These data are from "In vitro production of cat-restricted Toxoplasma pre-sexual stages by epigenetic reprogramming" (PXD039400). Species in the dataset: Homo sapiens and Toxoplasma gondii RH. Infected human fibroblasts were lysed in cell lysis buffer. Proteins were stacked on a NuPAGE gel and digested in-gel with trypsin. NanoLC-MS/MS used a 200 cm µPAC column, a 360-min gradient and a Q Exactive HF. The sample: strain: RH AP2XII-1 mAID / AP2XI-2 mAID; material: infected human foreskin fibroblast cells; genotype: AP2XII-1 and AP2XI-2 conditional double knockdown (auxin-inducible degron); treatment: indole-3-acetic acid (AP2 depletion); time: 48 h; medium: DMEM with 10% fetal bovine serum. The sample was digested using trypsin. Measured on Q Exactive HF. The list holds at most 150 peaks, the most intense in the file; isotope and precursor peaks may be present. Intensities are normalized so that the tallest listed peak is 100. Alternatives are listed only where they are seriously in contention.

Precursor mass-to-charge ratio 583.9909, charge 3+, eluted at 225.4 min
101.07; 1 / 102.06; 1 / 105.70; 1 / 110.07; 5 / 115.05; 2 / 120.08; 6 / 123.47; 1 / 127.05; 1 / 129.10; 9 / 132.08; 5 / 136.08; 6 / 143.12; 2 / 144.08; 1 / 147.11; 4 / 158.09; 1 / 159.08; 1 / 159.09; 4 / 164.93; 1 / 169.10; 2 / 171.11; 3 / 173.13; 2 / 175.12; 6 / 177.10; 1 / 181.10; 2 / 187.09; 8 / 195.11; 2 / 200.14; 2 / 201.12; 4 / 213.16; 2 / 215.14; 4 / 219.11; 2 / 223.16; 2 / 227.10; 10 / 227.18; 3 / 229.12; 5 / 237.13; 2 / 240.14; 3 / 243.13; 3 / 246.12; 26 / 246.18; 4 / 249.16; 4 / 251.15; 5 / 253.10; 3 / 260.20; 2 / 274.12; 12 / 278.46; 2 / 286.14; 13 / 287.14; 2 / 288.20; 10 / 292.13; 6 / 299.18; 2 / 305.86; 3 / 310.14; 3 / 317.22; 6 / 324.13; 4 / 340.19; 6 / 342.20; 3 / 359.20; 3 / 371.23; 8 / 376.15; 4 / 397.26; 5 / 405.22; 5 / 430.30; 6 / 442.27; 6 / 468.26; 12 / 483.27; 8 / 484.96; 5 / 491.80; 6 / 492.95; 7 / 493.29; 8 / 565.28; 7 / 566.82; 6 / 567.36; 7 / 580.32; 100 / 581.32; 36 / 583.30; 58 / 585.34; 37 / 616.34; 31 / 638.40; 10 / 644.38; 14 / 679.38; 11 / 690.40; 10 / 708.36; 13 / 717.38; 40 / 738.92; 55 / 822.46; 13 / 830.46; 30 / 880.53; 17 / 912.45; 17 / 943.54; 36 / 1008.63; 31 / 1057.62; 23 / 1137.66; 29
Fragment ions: 147.11 y1 +K; 246.18 y2 +V; 317.22 y3 +A; 430.30 y4 +L; 567.36 y5 +H; 638.40 y6 +A; 880.53 y8 +EL; 1008.63 y9 +K; 1137.66 y10 +E; 690.40 y12++ +EL; 738.92 y13++ +P; 492.95 y13+++; 274.12 b2 +SW; 717.38 b12++; 129.10 y1-H2O; 708.36 b12-H2O++; 246.12 a2; 340.19 internal PEL; 371.23 internal LEK; 442.27 internal KELA; 102.06 imm E; 110.07 imm H; 159.09 imm W; 493.29 y13+++ iso1
Peptide call: SWPELEKELAHLAVK [0.99]
Elemental formula: C81H128N20O23
Calculated mass: 1748.9461 Da
Backbone bonds with an ion: 11 of 14
Protein: dihydrolipoyllysine-residue succinyltransferase (BN1205_070400, B9PQP0)
Position in protein: 356-370
Species: Toxoplasma gondii
Observed mass: 1748.951 Da
Another precursor seems to contribute: LGDIYQLLLHPGPPGR, charge 3, m/z 582.66; its peaks: 171.11 b2; 175.12 y1; 286.14 b3; 483.27 y5; 580.32 y6; 830.46 y8